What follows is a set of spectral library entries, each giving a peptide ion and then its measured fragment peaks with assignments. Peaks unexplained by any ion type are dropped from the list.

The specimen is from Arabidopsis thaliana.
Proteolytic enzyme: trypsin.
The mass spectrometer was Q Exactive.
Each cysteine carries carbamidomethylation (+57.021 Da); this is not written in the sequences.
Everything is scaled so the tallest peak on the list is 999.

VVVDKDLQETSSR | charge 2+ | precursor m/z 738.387
112.087	189	R-NH3 immonium
158.092	340	y1-NH3
171.149	999	a2
175.119	740	y1
199.144	771	b2
244.129	86	internal-DK
450.232	157	y4
532.272	125	y9++
579.275	228	y5
589.789	146	y10++
639.322	79	y11++
707.335	326	y6
820.418	602	y7
935.444	659	y8
1063.531	228	y9
1178.563	558	y10
1277.635	399	y11
Estimated confidence: 99%